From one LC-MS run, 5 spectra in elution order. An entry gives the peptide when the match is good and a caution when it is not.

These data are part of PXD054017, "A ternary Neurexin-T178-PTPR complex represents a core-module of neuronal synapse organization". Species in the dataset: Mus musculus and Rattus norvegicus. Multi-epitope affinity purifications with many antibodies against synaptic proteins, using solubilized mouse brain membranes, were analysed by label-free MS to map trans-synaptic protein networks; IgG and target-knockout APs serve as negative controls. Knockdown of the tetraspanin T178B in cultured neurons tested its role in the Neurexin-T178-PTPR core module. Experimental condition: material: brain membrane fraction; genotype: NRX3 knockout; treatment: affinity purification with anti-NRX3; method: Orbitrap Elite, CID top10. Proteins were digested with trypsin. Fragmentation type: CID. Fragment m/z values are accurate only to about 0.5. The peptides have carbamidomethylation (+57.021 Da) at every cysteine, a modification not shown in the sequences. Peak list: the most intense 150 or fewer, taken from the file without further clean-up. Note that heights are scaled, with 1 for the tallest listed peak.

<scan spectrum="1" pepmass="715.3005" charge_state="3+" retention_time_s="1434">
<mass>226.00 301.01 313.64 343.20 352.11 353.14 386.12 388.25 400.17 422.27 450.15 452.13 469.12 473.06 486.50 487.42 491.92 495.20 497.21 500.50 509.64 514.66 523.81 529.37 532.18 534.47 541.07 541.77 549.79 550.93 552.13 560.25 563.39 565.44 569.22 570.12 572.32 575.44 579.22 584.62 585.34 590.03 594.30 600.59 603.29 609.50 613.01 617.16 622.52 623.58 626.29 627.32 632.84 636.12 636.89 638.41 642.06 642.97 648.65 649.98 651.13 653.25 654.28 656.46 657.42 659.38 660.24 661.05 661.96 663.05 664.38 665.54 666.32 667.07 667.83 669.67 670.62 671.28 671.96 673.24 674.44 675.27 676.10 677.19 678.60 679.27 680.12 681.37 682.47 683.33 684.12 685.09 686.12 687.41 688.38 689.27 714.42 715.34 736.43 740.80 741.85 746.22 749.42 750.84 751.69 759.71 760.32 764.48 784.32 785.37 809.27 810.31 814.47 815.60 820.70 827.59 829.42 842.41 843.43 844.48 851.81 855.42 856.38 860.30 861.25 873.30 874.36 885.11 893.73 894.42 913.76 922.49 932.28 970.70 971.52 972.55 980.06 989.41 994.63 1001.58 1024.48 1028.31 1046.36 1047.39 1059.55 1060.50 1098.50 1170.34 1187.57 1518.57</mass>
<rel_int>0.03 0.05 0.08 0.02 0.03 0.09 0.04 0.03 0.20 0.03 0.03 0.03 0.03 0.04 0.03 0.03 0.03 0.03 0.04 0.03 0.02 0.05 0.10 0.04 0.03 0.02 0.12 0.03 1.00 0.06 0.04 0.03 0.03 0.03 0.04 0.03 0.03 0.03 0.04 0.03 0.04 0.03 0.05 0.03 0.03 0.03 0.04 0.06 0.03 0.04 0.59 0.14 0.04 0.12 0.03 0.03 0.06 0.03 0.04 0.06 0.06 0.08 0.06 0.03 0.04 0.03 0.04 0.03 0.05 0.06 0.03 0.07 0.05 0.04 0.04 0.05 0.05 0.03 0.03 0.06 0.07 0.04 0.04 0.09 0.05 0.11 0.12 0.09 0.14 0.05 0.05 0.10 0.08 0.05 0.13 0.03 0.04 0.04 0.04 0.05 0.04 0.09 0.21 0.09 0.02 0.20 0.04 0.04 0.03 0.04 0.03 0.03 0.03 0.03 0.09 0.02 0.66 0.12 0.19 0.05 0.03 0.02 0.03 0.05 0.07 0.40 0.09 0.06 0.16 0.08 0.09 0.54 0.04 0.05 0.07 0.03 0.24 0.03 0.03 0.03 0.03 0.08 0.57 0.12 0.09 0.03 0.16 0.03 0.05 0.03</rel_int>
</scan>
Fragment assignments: b4 = 301.01, y6^2+ = 313.64, y3 = 343.20, y4 = 400.17, b6-18 = 469.12, b11^2+ = 523.81, y10^2+ = 549.79, y6 = 626.29, y6 isotope = 627.32, b13^2+ = 636.12, y14^2+ = 749.42, b15-18^2+ = 750.84, b15^2+ = 759.71, y15^2+ = 829.42, b9 = 860.30, y8 = 873.30, y8 isotope = 874.36, y16^2+ = 893.73, y17^2+ = 922.49, y18^2+ = 980.06, b11-18 = 1028.31, b11 = 1046.36, b11 isotope = 1047.39, y10 = 1098.50, b15 = 1518.57
Sequences that fit: {"GGAN[+0.9840]GECGRGEPQCSPEGPAR": 0.98}
Bonds covered: 11 of 20

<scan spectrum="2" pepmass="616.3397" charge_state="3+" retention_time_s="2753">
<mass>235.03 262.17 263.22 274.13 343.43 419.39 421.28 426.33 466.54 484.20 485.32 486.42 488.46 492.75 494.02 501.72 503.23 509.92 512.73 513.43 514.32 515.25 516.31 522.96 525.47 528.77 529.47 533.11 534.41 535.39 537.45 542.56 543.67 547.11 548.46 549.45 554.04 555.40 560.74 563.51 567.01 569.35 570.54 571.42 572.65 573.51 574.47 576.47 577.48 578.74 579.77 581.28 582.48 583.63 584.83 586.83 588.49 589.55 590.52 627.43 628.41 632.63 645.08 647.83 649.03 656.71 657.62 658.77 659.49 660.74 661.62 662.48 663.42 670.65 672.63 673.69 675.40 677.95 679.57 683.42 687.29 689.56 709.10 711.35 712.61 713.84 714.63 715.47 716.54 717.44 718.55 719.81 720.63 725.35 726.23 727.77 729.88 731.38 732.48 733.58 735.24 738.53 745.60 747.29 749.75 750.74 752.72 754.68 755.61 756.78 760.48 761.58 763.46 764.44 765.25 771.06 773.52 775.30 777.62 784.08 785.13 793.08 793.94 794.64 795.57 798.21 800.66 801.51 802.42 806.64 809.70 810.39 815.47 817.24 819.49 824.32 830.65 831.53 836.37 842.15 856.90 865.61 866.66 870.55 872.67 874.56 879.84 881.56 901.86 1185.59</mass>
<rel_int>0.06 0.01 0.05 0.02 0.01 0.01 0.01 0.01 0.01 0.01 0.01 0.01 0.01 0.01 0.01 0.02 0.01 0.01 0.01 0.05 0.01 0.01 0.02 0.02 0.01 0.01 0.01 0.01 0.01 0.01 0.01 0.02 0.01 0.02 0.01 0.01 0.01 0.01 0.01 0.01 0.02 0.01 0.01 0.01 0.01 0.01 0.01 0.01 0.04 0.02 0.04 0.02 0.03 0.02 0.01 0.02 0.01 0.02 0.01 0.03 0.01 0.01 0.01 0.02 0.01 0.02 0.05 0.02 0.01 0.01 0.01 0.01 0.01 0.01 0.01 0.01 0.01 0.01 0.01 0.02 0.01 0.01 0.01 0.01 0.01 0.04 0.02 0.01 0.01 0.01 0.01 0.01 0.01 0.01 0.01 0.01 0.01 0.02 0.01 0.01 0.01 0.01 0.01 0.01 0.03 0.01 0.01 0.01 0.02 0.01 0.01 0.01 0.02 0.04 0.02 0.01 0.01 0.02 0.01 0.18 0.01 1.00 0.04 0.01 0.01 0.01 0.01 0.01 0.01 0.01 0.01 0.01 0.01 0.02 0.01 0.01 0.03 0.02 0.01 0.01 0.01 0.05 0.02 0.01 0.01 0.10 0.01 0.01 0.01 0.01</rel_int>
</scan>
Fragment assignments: b2 = 263.22, y5 = 513.43, y5 isotope = 514.32, y6 = 627.43, y6 isotope = 628.41, y12^2+ = 657.62, y13^2+ = 713.84, y14^2+ = 764.44, y15-18^2+ = 784.08, y15^2+ = 793.08, b8 = 830.65, b8 isotope = 831.53, y16-18^2+ = 865.61, y16^2+ = 874.56
Sequences that fit: {"VYGTIKPAFN[+0.9840]QNPVVAK": 0.80, "VYGTIKPAFNQN[+0.9840]PVVAK": 0.10}
Same sequence; the site is what is uncertain.

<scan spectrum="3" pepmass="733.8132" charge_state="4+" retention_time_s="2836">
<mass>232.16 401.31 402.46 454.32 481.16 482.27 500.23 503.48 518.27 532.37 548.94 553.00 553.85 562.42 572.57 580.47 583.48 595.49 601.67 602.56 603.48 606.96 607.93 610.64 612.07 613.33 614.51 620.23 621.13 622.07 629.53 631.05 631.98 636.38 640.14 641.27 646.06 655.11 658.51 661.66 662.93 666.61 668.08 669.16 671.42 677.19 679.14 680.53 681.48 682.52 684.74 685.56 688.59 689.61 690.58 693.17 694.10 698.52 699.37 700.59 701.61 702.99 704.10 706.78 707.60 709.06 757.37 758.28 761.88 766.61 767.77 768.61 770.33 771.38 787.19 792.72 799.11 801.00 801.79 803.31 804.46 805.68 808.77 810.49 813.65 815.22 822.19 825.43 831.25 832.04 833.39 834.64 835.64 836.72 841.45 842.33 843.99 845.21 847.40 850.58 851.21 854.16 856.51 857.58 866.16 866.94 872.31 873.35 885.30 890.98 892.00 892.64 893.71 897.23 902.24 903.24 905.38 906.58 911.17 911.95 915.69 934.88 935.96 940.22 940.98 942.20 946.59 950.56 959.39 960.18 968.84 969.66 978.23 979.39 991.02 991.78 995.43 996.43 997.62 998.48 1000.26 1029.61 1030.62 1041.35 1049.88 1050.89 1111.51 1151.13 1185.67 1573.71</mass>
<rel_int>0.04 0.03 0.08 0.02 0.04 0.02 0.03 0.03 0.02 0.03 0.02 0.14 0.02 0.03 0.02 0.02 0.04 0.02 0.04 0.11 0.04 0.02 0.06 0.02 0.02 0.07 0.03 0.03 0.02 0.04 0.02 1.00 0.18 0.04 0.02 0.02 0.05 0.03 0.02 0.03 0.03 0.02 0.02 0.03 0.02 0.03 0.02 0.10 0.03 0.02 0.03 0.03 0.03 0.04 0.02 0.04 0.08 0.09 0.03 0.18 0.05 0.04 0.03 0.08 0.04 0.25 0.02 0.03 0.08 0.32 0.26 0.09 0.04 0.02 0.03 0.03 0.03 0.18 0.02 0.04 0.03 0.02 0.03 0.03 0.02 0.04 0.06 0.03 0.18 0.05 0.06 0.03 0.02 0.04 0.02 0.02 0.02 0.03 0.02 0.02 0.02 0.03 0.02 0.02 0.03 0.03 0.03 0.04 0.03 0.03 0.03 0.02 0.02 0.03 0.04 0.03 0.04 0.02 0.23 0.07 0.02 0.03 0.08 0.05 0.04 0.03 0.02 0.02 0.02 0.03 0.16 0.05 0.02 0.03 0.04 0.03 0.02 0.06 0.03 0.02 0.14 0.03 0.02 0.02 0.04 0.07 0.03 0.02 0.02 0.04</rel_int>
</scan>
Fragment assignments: y2 = 232.16, b5 = 532.37, y9^2+ = 553.00, y10^2+ = 602.56, y11^2+ or b6 = 631.05, y12^2+ = 680.53, y13^2+ = 709.06, y14^2+ = 766.61, y21^3+ = 801.00, y6 = 803.31, y6 isotope = 804.46, y15^2+ = 831.25, b8 = 833.39, y16^2+ or y24^3+ = 911.17, y17^2+ = 968.84, b9 = 996.43, b9 isotope = 997.62, b10 = 1111.51
Sequences that fit: {"ISDSEVSDYDCEDGVGVVSDYRHDGR picked at isotope +1": 0.99}
Bonds covered: 12 of 25

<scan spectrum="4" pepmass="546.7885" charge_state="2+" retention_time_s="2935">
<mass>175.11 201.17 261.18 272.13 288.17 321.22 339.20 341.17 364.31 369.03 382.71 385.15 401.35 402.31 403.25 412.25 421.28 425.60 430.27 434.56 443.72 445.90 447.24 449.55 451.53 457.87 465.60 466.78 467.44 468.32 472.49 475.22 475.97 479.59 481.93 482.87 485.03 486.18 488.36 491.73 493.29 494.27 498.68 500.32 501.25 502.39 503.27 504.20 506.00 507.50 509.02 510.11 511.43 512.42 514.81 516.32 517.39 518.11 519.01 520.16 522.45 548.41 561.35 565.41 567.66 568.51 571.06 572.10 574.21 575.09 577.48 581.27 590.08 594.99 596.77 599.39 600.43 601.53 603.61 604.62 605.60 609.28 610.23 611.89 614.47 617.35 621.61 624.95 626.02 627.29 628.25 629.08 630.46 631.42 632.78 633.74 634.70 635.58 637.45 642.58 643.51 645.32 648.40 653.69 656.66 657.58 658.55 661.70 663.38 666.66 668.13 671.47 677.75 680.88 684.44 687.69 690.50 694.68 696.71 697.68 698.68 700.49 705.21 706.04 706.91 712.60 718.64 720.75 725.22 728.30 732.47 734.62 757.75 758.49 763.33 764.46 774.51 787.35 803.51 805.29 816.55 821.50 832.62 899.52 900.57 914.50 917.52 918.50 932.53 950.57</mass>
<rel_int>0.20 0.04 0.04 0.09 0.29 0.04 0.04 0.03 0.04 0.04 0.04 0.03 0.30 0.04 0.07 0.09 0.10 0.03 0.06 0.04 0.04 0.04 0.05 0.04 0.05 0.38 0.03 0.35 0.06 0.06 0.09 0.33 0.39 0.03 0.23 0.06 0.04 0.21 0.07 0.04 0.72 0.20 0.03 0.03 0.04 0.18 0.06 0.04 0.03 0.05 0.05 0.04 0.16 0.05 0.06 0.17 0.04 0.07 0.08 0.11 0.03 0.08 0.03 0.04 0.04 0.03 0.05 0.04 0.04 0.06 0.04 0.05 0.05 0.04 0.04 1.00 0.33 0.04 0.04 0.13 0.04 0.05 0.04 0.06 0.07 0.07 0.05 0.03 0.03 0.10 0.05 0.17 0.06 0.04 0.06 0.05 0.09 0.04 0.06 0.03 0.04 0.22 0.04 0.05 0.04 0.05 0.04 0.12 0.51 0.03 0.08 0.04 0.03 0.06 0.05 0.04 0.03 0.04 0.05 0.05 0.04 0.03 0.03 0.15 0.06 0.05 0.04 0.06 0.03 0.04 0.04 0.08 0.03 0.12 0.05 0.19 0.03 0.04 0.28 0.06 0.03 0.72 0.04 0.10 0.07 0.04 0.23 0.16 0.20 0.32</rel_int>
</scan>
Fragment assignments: nothing assigned
Sequences that fit: not identified

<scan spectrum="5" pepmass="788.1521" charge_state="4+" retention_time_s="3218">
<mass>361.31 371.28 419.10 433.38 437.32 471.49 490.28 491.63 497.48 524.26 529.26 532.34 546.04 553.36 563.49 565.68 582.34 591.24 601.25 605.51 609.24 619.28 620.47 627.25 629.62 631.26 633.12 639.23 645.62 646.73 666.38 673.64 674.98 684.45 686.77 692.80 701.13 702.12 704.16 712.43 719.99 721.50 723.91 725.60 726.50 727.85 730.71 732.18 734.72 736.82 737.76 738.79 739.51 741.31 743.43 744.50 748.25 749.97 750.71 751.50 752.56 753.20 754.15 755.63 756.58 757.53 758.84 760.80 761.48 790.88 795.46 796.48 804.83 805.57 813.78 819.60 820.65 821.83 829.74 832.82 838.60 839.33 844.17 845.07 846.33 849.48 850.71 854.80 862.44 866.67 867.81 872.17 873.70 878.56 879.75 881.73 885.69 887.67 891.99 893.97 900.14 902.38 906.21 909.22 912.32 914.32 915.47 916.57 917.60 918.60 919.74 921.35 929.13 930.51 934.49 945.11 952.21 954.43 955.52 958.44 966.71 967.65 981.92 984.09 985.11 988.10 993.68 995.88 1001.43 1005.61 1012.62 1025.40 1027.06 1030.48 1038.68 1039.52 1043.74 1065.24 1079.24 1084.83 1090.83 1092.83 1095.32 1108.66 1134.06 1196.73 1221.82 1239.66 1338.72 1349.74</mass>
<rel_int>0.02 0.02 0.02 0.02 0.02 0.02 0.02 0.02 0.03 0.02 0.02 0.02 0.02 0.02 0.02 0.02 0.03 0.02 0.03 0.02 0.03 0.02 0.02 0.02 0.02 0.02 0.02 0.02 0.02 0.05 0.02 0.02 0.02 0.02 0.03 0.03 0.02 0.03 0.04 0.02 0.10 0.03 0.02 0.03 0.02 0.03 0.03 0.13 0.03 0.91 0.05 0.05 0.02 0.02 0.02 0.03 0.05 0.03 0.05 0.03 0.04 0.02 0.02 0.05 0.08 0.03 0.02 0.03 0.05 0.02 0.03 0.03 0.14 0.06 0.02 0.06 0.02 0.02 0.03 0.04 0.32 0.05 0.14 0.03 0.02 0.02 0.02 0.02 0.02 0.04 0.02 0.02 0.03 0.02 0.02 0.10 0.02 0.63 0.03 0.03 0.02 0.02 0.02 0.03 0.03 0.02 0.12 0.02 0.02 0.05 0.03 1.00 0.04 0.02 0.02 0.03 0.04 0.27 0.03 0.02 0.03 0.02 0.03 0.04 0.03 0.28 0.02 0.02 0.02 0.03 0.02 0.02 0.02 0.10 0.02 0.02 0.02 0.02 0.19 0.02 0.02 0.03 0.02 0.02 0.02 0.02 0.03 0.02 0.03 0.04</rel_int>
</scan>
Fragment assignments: y3 = 419.10, b5 = 490.28, y4 = 582.34, y19^3+ = 719.99, b14^2+ = 732.18, y21^3+ = 804.83, y22^3+ = 838.60, y14^2+ = 844.17, y23^3+ or b17^2+ = 887.67, y24-18^3+ or y24-17^3+ = 915.47, y24^3+ = 921.35, y25^3+ or b26^3+ = 954.43, y26^3+ = 988.10, y18^2+ or y8-17 = 1030.48, y19^2+ = 1079.24
Sequences that fit: {"STTVTFTVRPGTSQPITLQSRPPDYES[+27.9949]R": 0.75, "STTVTFTVRPGTSQPITLQS[+27.9949]RPPDYESR": 0.05, "another sequence or form": 0.20}
Same sequence; the site is what is uncertain.